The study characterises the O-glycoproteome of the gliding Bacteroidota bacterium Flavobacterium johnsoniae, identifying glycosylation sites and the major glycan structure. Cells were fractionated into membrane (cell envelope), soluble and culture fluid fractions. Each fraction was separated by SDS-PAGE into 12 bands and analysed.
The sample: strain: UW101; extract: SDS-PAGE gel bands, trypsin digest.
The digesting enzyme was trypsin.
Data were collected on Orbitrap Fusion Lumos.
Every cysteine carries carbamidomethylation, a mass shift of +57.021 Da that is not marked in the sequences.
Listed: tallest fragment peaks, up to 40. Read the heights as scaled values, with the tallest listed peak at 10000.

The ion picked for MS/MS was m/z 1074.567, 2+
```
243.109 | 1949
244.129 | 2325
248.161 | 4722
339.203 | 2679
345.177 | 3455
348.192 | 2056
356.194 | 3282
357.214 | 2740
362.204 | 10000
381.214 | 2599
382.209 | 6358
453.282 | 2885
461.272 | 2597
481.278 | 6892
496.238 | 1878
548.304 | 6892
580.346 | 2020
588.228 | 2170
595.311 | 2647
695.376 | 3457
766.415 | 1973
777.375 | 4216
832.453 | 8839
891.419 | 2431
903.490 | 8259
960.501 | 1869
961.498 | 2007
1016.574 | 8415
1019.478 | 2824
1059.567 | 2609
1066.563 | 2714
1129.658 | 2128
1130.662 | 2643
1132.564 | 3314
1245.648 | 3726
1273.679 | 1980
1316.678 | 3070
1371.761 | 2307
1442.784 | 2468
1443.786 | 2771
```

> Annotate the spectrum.
248.161: y2+, 362.204: y3+, 461.272: y4+, 548.304: y5+, 832.453: y8+, 903.490: y9+, 1016.574: y10+, 1129.658: y11+, 1371.761: y13+, 1442.784: y14+, 357.214: b3+, 777.375: b7+, 891.419: b8+, 1019.478: b9+, 1132.564: b10+, 1245.648: b11+, 1316.678: b12+, 345.177: y3-NH3+, 339.203: b3-H2O+, 243.109: internal NQ, 356.194: internal NQI, 1130.662: y11+ 13C, 1443.786: y14+ 13C

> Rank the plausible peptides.
KVEYGEANQILAGNISVNTK
How sure: 0.99